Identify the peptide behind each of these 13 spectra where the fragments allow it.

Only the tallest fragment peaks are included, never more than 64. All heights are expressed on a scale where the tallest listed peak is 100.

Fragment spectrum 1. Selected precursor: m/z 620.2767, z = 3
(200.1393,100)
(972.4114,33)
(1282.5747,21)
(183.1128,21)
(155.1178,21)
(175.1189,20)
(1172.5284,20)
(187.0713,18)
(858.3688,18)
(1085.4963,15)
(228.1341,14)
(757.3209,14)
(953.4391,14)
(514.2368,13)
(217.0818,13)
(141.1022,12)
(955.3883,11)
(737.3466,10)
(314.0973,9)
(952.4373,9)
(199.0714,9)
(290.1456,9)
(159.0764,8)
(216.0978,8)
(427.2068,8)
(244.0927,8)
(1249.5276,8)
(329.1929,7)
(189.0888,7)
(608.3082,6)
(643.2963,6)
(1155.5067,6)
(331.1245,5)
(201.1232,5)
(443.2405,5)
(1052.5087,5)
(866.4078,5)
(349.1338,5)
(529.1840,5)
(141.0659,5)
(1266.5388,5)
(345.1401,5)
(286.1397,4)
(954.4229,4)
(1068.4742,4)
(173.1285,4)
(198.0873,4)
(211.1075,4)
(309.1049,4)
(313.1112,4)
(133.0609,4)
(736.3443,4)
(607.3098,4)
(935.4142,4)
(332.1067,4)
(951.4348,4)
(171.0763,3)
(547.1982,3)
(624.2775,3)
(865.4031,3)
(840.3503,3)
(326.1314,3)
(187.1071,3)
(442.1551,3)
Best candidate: NIDTDQSLNTDQSHDR (prob. 0.99)
Cleavages seen: 10 of 15
Precursor neutral mass: 1857.808 Da
Peak annotations: y1 175.12 | y2 290.15 | y3 427.21 | y4 514.24 | y6 757.32 | y7 858.37 | y8 972.41 | y9 1085.50 | y10 1172.53 | b2 228.13 | y8-NH3 955.39 | y9-NH3 1068.47 | y10-NH3 1155.51 | y11-H2O 1282.57 | b2-NH3 211.11 | b3-NH3 326.13 | a2 200.14 | internal-SL-CO 173.13 | internal-SL-H2O 183.11 | internal-DT-CO 189.09 | internal-QS-H2O 198.09 | internal-DT-H2O 199.07 | internal-SL 201.12 | internal-QS 216.10 | internal-DT 217.08 | internal-DQ 244.09 | internal-DTD-H2O 314.10 | internal-DQS 331.12 | internal-DTD 332.11 | internal-TDQ 345.14

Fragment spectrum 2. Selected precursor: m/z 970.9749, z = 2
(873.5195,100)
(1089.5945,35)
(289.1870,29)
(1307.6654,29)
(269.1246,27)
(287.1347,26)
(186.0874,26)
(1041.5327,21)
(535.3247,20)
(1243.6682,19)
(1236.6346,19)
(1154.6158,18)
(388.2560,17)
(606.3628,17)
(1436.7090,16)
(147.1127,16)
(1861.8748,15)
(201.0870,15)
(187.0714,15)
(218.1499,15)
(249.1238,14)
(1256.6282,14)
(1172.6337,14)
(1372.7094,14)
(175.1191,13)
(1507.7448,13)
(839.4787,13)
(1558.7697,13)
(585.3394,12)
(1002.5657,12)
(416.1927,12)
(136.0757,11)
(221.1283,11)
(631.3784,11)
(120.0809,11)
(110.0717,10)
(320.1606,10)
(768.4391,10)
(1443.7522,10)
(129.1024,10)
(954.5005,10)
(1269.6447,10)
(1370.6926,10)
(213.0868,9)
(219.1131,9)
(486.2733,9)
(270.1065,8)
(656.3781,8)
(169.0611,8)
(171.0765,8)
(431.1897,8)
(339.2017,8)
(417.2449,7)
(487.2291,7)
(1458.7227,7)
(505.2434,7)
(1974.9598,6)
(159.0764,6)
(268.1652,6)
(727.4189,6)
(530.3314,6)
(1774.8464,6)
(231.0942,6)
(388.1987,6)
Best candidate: GQTFAEAM(ox)SEPGLAFVAAK (prob. 0.99)
Cleavages seen: 15 of 18
Precursor neutral mass: 1939.935 Da
Peak annotations: y1 147.11 | y2 218.15 | y3 289.19 | y4 388.26 | y5 535.32 | y6 606.36 | y9 873.52 | y10 1002.57 | y11 1089.59 | y12 1236.63 | y13 1307.67 | y14 1436.71 | y15 1507.74 | b2 186.09 | b3 287.13 | b5 505.24 | y1-H2O 129.10 | y12-CH4SO 1172.63 | y13-CH4SO 1243.67 | y14-CH4SO 1372.71 | y15-CH4SO 1443.75 | b2-NH3 169.06 | b3-H2O 269.12 | b3-NH3 270.11 | b4-H2O 416.19 | b5-H2O 487.23 | internal-AE 201.09 | internal-FA 219.11 | internal-TF-CO 221.13 | internal-TF 249.12 | internal-PGL 268.17 | internal-TFA 320.16 | internal-PGLA 339.20 | internal-PGLAF 486.27 | internal-PGLAFV 585.34 | immonium F 120.08

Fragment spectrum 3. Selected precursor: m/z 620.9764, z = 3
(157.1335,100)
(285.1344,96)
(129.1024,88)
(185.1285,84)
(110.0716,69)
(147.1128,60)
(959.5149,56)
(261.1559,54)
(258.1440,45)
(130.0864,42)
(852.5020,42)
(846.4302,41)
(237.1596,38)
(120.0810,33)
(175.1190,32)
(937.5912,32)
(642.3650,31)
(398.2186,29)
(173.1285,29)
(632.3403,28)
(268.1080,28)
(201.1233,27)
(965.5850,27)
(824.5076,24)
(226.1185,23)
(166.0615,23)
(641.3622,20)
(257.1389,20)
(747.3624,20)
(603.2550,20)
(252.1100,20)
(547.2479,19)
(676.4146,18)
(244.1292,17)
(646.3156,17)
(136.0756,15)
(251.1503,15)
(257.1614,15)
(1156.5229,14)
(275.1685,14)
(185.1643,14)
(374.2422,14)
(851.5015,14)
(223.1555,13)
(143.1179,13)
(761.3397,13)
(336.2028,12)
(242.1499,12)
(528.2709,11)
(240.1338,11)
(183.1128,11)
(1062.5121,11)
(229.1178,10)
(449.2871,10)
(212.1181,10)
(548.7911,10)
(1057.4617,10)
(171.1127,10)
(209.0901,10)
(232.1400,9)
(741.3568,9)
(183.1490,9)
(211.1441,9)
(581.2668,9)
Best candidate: LAVTVNHEEFEAM(ox)INK (prob. 0.90)
Cleavages seen: 4 of 15
Precursor neutral mass: 1859.907 Da
Peak annotations: y1 147.11 | y2 261.16 | y3 374.24 | b2 185.13 | y1-H2O 129.10 | y1-NH3 130.09 | y2-NH3 244.13 | y9-CH4SO 1062.51 | b8-H2O 846.43 | a2 157.13 | immonium H 110.07 | immonium F 120.08

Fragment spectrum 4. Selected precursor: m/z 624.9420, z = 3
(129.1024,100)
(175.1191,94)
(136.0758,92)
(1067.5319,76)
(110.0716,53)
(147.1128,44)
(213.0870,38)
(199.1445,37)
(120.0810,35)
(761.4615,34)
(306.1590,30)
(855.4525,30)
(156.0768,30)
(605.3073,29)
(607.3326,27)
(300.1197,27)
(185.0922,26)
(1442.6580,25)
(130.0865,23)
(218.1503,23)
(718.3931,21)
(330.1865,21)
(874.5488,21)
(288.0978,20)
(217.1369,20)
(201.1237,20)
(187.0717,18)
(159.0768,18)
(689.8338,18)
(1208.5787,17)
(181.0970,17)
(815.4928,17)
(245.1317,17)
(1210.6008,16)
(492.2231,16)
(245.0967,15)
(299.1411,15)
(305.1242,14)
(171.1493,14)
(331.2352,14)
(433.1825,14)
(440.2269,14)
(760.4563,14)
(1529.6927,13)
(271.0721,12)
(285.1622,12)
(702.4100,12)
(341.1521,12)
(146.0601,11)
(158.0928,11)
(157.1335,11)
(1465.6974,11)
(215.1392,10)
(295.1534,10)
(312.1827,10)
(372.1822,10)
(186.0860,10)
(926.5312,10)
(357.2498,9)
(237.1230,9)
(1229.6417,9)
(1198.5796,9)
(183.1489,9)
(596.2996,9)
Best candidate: M(ox)PDSPMMPDHLLGEMR (prob. 0.50); alternatively MPDSPM(ox)MPDHLLGEMR (prob. 0.40); alternatively MPDSPMM(ox)PDHLLGEMR (prob. 0.05)
The doubt is over which residue is modified.
Precursor neutral mass: 1871.804 Da
Peak annotations (first sequence): y1 175.12 | y2 306.16 | y4 492.22 | y5 605.31 | y6 718.39 | y7 855.45 | y9 1067.53 | y10 1198.58 | b2 245.10 | y1-NH3 158.09 | b2-CH4SO 181.10 | internal-PDS 300.12 | immonium H 110.07

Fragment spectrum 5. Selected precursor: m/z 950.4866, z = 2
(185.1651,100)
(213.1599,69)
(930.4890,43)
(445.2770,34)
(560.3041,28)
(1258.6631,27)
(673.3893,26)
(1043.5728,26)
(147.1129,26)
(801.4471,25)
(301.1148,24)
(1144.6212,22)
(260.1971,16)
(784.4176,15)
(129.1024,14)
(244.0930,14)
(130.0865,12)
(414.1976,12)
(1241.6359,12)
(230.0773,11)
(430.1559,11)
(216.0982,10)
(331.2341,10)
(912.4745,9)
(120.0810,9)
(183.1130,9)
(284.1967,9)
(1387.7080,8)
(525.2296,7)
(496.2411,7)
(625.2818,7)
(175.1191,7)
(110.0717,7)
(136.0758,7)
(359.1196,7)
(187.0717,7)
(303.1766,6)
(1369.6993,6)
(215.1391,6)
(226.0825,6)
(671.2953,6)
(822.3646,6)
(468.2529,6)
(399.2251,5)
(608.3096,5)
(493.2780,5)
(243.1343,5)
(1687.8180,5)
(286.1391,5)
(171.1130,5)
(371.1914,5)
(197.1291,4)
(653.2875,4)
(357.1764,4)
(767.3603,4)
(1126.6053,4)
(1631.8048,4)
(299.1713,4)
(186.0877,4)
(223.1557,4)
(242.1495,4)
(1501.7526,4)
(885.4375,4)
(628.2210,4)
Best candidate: LVADNENTLEQLDNAIK (prob. 0.99)
Cleavages seen: 15 of 16
Species: Spodoptera frugiperda
Precursor neutral mass: 1898.959 Da
Peak annotations: y1 147.11 | y2 260.20 | y3 331.23 | y4 445.28 | y5 560.30 | y6 673.39 | y7 801.45 | y8 930.49 | y9 1043.57 | y10 1144.62 | y11 1258.66 | y12 1387.71 | y13 1501.75 | y15 1687.82 | b2 213.16 | b3 284.20 | b4 399.23 | y1-H2O 129.10 | y1-NH3 130.09 | y7-NH3 784.42 | y8-H2O 912.47 | y10-H2O 1126.61 | y11-NH3 1241.64 | y12-H2O 1369.70 | y16-NH3^2 885.44 | b5-NH3 496.24 | b6-NH3 625.28 | a2 185.17 | internal-VA 171.11 | internal-NA 186.09 | internal-AD 187.07 | internal-TL-H2O 197.13 | internal-TL 215.14 | internal-NT 216.10 | internal-NE-H2O 226.08 | internal-DN 230.08 | internal-QL 242.15 | internal-LE 243.13 | internal-NE 244.09 | internal-VAD 286.14 | internal-NAI 299.17 | internal-ADN 301.11 | internal-QLD 357.18 | internal-DNE 359.12 | internal-LEQ 371.19 | internal-LDNA 414.20 | internal-ADNE 430.16

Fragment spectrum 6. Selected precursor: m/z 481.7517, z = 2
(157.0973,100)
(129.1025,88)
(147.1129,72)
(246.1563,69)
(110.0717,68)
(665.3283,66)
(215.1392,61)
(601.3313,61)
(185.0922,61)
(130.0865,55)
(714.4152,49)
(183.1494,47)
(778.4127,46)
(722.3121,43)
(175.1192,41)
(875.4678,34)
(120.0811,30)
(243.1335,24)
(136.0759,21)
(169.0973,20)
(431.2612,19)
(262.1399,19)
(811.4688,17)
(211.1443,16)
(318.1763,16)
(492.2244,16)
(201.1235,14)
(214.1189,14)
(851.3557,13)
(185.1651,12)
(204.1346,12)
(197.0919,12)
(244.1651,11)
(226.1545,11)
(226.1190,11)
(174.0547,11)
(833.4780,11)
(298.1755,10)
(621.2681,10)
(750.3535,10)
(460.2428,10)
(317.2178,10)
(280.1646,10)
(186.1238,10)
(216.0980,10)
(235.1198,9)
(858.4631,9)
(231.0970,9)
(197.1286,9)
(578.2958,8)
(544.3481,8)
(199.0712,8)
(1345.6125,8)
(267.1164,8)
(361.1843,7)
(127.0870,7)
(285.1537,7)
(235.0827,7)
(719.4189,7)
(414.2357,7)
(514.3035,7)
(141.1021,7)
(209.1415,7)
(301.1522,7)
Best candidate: SPLSM(ox)NGIK (prob. 0.99)
Cleavages seen: 7 of 8
Precursor neutral mass: 961.489 Da
Peak annotations: y1 147.11 | y3 317.22 | y4 431.26 | y5 578.30 | y6 665.33 | y7 778.41 | y8 875.47 | b2 185.09 | b3 298.18 | y1-H2O 129.10 | y1-NH3 130.09 | y4-NH3 414.24 | y6-CH4SO 601.33 | y7-CH4SO 714.42 | y8-CH4SO 811.47 | b3-H2O 280.16 | a2 157.10 | internal-NGI 285.15

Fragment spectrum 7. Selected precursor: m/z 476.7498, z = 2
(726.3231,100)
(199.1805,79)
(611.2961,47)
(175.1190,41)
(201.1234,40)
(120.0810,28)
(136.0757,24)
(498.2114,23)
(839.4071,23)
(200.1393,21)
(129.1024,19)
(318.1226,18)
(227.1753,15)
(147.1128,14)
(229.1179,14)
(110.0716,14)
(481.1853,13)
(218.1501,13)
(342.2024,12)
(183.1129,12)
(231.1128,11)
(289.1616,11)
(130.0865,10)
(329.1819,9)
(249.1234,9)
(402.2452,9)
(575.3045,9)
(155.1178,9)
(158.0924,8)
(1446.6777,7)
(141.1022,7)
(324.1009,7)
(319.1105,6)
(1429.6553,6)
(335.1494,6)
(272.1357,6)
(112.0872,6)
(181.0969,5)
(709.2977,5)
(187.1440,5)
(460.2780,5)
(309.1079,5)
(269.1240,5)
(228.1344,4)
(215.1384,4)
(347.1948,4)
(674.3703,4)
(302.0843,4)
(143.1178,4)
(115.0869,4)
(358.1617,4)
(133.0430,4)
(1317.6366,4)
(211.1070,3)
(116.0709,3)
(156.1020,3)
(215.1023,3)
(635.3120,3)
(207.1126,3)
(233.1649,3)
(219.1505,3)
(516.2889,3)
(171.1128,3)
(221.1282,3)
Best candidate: LLDIYC(cam)R (prob. 0.99)
Cleavages seen: 6 of 6
Precursor neutral mass: 951.485 Da
Peak annotations: y1 175.12 | y2 335.15 | y3 498.21 | y4 611.30 | y5 726.32 | y6 839.41 | b2 227.18 | b3 342.20 | y1-NH3 158.09 | y2-NH3 318.12 | y3-NH3 481.19 | y5-NH3 709.30 | a2 199.18 | internal-LD-CO 201.12 | internal-LD 229.12 | internal-YC(cam) 324.10 | immonium R-NH3 112.09 | immonium C(cam) 133.04 | immonium Y 136.08

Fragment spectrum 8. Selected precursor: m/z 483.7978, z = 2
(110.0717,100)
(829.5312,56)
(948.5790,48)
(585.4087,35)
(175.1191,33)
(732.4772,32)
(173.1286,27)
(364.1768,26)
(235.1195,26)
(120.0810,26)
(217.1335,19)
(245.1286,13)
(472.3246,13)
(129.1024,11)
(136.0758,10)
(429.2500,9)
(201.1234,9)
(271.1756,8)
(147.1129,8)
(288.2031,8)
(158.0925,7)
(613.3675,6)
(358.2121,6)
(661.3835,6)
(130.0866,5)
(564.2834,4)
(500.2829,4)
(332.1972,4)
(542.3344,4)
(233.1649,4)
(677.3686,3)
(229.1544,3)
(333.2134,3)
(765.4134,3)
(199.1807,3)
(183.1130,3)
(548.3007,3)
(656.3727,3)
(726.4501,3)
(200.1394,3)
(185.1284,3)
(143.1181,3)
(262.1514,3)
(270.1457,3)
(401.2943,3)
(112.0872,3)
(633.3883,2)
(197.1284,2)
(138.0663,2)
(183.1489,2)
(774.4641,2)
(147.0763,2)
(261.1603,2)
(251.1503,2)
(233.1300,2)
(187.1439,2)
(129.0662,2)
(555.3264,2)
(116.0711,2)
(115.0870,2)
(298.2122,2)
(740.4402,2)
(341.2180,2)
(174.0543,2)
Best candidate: HPFLAILR (prob. 0.99)
Cleavages seen: 6 of 7
Precursor neutral mass: 965.581 Da
Peak annotations: y1 175.12 | y2 288.20 | y4 472.32 | y5 585.41 | y6 732.48 | y7 829.53 | b2 235.12 | y1-NH3 158.09 | y2-NH3 271.18 | b3-H2O 364.18 | b5-H2O 548.30 | b6-H2O 661.38 | b7-H2O 774.46 | internal-LA 185.13 | internal-PF-CO 217.13 | internal-FL-CO 233.16 | internal-PF 245.13 | internal-FL 261.16 | internal-LAI 298.21 | internal-FLA 332.20 | internal-PFL 358.21 | internal-PFLA 429.25 | internal-PFLAI 542.33 | immonium H 110.07 | immonium R-NH3 112.09 | immonium F 120.08

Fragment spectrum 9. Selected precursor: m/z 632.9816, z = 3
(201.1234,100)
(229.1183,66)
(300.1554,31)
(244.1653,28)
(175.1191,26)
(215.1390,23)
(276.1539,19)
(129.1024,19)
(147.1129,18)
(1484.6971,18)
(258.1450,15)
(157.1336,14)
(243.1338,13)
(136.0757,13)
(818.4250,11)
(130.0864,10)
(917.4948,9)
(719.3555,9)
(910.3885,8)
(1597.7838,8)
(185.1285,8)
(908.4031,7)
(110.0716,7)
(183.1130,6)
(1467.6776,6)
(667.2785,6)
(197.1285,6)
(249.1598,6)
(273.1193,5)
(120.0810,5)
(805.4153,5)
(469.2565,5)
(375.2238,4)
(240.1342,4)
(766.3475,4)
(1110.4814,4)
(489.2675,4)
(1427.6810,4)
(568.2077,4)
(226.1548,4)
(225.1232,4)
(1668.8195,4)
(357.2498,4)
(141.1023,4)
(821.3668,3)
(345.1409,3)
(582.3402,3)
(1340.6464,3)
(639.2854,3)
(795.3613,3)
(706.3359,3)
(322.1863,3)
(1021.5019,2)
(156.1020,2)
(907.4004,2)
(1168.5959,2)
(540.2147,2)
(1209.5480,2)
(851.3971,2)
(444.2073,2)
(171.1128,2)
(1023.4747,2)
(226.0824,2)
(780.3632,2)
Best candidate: DLALGSGDNHVVTENVEK (prob. 0.99)
Cleavages seen: 13 of 17
Precursor neutral mass: 1895.923 Da
Peak annotations: y1 147.11 | y2 276.15 | y3 375.22 | y4 489.27 | y6 719.36 | y7 818.43 | y8 917.49 | y10 1168.60 | y12 1340.65 | y13 1427.68 | y14 1484.70 | y15 1597.78 | y16 1668.82 | b2 229.12 | b3 300.16 | y1-H2O 129.10 | y1-NH3 130.09 | y2-H2O 258.15 | y14-NH3 1467.68 | a2 201.12 | internal-LA-CO 157.13 | internal-LG 171.11 | internal-LA 185.13 | internal-TEN 345.14 | internal-VTEN 444.21 | immonium H 110.07

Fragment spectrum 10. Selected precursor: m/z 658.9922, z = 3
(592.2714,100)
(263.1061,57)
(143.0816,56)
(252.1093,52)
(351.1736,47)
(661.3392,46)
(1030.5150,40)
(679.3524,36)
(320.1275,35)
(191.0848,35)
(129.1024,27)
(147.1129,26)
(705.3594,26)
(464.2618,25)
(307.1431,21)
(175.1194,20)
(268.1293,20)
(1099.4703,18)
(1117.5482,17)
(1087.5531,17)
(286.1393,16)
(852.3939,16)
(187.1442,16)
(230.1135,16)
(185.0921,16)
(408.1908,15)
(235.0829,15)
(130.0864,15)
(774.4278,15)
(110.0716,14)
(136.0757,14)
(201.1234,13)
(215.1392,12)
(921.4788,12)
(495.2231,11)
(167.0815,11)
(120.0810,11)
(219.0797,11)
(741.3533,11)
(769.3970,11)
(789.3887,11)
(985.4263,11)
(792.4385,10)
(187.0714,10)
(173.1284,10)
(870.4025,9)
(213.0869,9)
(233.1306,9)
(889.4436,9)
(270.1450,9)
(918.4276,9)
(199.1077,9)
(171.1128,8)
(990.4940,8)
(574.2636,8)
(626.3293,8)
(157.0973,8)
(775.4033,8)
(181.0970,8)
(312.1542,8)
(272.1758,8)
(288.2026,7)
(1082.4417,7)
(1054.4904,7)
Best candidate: NHVLQSIETTM(ox)LPSTC(cam)K (prob. 0.99)
Cleavages seen: 13 of 16
Species: Spodoptera frugiperda
Precursor neutral mass: 1973.955 Da
Peak annotations: y1 147.11 | y2 307.14 | y3 408.19 | y4 495.22 | y5 592.27 | y6 705.36 | y7 852.39 | y9 1054.49 | b2 252.11 | b3 351.17 | b4 464.26 | b6 679.35 | b7 792.44 | b8 921.48 | y1-H2O 129.10 | y1-NH3 130.09 | y5-H2O 574.26 | y8-CH4SO 889.44 | y9-CH4SO 990.49 | b2-NH3 235.08 | b6-H2O 661.34 | b7-H2O 774.43 | b7-NH3 775.40 | internal-PS-CO 157.10 | internal-PS-H2O 167.08 | internal-SI-CO 173.13 | internal-PS 185.09 | internal-SI 201.12 | internal-PST-H2O 268.13 | internal-PST 286.14 | immonium H 110.07

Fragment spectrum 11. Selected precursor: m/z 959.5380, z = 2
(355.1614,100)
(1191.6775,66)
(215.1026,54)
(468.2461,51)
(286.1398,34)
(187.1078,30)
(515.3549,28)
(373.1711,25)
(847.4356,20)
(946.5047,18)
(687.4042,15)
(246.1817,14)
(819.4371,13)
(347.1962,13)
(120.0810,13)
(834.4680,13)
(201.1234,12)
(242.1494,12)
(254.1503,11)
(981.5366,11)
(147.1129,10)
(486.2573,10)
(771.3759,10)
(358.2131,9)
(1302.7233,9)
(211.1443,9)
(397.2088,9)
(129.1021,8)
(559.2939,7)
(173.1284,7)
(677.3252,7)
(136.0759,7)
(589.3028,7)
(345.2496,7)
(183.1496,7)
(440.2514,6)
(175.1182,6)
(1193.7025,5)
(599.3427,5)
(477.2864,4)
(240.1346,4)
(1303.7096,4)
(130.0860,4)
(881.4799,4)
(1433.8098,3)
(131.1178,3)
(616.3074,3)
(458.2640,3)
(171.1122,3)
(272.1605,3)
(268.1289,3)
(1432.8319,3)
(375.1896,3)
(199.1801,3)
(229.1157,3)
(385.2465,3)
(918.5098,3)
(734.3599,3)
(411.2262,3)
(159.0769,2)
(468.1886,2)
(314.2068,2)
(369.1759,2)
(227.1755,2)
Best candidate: DVASILQPLFFGDGLVVK (prob. 0.99)
Cleavages seen: 13 of 17
Precursor neutral mass: 1917.061 Da
Peak annotations: y1 147.11 | y2 246.18 | y3 345.25 | y5 515.35 | y7 687.40 | y8 834.47 | y9 981.54 | y11 1191.68 | y13 1432.83 | b2 215.10 | b3 286.14 | b4 373.17 | b5 486.26 | b6 599.34 | y1-H2O 129.10 | y1-NH3 130.09 | b3-H2O 268.13 | b4-H2O 355.16 | b5-H2O 468.25 | a2 187.11 | a5 458.26 | internal-AS 159.08 | internal-VA 171.11 | internal-SI-CO 173.13 | internal-PL-CO 183.15 | internal-IL-CO 199.18 | internal-SI 201.12 | internal-PL 211.14 | internal-IL 227.18 | internal-LQ 242.15 | internal-ASI-H2O 254.15 | internal-ASI 272.16 | internal-SIL 314.21 | internal-PLF 358.21 | internal-ASIL 385.25 | internal-PLFFGD 677.33 | immonium F 120.08

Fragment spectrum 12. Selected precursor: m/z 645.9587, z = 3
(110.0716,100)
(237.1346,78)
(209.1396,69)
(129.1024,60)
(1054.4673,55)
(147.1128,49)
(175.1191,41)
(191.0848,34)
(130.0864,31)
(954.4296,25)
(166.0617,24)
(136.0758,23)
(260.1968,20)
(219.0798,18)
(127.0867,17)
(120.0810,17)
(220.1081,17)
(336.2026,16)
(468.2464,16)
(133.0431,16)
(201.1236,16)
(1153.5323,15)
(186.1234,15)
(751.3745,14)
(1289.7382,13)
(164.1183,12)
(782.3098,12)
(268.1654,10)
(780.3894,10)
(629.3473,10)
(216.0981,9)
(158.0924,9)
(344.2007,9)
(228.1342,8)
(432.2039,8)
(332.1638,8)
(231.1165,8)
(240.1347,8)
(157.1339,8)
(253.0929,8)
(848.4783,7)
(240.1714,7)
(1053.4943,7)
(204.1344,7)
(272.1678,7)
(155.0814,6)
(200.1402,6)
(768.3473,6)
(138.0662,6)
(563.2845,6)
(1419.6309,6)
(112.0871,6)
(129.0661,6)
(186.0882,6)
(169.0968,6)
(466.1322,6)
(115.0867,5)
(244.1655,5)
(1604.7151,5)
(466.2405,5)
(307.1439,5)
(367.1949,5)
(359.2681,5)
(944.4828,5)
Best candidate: M(ox)AIGQHDKDDGM(ox)MDVLK (prob. 0.50); alternatively M(ox)AIGQHDKDDGMM(ox)DVLK (prob. 0.40)
The doubt is over which residue is modified.
Species: Spodoptera frugiperda
Precursor neutral mass: 1934.854 Da
Peak annotations (first sequence): y1 147.11 | y2 260.20 | y3 359.27 | y12 1419.63 | y14 1604.72 | b2 219.08 | b3 332.16 | y1-H2O 129.10 | y1-NH3 130.09 | b2-CH4SO 155.08 | b3-CH4SO 268.17 | a2 191.08 | immonium H 110.07

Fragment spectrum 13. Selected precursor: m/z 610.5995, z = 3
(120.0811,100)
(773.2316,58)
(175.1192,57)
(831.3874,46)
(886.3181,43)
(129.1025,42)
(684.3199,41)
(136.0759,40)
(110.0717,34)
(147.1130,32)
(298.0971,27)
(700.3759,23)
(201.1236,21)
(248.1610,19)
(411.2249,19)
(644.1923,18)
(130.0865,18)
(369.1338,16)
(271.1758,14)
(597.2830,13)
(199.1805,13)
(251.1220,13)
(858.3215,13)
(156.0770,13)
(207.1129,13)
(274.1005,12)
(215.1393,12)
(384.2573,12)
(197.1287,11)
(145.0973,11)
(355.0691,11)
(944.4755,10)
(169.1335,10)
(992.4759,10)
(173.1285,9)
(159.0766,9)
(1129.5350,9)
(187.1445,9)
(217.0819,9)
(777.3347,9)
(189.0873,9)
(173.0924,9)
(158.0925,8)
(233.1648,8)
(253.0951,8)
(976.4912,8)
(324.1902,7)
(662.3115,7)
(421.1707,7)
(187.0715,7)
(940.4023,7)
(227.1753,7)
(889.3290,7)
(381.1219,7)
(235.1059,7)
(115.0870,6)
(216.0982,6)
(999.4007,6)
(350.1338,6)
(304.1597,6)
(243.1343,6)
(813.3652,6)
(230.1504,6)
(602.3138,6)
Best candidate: C(cam)HAC(cam)DELIFSGEYTK (prob. 0.99)
Cleavages seen: 11 of 14
Precursor neutral mass: 1828.777 Da
Peak annotations: y1 147.11 | y2 248.16 | y3 411.22 | y5 597.28 | y6 684.32 | y7 831.39 | y8 944.48 | b2 298.10 | b3 369.13 | b5 644.19 | b6 773.23 | b7 886.32 | b8 999.40 | y1-H2O 129.10 | y1-NH3 130.09 | y2-H2O 230.15 | a7 858.32 | internal-GE-CO 159.08 | internal-GE 187.07 | internal-LI-CO 199.18 | internal-FS-CO 207.11 | internal-EL-CO 215.14 | internal-LI 227.18 | internal-FS 235.11 | internal-EL 243.13 | internal-GEY 350.13 | internal-FSGE 421.17 | immonium H 110.07 | immonium F 120.08 | immonium Y 136.08

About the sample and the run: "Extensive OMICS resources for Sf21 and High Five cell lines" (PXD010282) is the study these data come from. Organisms in this study: Spodoptera frugiperda and Trichoplusia ni. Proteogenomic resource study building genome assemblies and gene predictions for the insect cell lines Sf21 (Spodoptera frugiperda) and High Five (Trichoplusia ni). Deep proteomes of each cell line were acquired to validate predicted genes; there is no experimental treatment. The protease here was trypsin. Fragments with a clear isotope pattern were recalculated as singly charged ions.